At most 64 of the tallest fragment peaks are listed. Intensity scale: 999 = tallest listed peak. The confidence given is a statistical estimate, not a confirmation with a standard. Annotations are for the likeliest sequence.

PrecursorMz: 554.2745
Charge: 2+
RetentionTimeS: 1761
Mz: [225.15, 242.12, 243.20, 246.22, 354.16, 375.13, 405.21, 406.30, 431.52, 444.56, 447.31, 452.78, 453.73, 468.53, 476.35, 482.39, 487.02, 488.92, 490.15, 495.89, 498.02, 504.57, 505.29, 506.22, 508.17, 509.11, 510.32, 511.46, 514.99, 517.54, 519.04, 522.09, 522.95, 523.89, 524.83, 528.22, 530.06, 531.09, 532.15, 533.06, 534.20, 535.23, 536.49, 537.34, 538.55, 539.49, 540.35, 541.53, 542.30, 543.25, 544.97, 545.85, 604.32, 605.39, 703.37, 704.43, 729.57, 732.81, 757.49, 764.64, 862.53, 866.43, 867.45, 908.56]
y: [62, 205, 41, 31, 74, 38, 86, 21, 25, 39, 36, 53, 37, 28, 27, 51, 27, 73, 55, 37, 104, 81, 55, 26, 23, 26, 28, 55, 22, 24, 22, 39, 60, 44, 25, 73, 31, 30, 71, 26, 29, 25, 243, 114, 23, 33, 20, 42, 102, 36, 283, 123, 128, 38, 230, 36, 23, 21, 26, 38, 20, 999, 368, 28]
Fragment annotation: y2 (246.22) | y3 (375.13) | y5 (604.32) | y6 (703.37) | y7 (866.43) | y8(2+) (498.02) | b2 (242.12) | b3 (405.21) | b7 (862.53) | b2-17 (225.15) | a4 (476.35) | b3 isotope (406.30) | y5 isotope (605.39) | y6 isotope (704.43) | y7 isotope (867.45)
Best candidate: IQYVNDEAR
ID confidence: 0.99
Other possibilities: nothing close
Modified residues: none
Formula: C47H74N14O17
Mass error: -1.1 ppm
Order taken from the database: N5-D6, A8-R9

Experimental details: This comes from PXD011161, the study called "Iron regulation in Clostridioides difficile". The sample was prepared from Clostridioides difficile 050-P50-2011. Conditions of this sample: material: cells (cytoplasmic proteome); genotype: wild type; treatment: low iron; dose: 0.2 µM iron; time: exponential growth phase; medium: Clostridium difficile minimal medium (CDMM). Protease used: trypsin. MS instrument: LTQ Orbitrap Elite | fragmentation: CID. MS2 resolution: low (0.5 m/z tolerance).